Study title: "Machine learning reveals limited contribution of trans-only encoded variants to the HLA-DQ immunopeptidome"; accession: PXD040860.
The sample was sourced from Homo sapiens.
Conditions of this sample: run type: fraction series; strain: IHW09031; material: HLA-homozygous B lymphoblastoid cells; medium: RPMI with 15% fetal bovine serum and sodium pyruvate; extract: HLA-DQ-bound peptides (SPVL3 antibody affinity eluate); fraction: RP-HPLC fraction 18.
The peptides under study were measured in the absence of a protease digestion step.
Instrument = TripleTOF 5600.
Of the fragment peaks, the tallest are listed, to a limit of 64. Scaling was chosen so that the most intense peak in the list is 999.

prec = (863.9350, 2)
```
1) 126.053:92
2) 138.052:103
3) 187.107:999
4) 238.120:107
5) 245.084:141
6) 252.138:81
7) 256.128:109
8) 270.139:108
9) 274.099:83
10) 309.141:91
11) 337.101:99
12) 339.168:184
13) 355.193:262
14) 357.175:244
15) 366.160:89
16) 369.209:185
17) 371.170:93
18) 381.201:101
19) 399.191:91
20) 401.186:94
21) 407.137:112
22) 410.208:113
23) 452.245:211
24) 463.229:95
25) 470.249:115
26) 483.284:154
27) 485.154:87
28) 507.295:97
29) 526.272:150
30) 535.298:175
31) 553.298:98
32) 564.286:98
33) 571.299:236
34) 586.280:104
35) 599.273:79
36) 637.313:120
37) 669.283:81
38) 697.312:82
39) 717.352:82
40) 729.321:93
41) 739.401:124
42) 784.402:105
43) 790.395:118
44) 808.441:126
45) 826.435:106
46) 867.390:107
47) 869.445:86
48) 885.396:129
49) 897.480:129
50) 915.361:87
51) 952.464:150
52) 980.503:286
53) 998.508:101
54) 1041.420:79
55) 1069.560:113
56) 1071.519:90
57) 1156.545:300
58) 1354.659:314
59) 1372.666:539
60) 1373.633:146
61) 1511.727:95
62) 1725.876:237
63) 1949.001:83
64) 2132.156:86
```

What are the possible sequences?
TPASITPASATASSEPAPA
Estimated probability: 0.99

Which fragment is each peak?
- y2, 187.107
- int. PAS-H2O, 238.120
- b3-H2O, 252.138
- int. PAS, 256.128
- b3, 270.139
- b4-H2O, 339.168
- y4, 355.193
- b4, 357.175
- int. PASI, 369.209
- b5-H2O, 452.245
- b5, 470.249
- b6-H2O, 553.298
- b6, 571.299
- y8, 729.321
- b8, 739.401
- b9-H2O, 808.441
- b9, 826.435
- b10, 897.480
- b11-H2O, 980.503
- b11, 998.508
- b12, 1069.560
- b13, 1156.545
- b15-H2O, 1354.659
- b15, 1372.666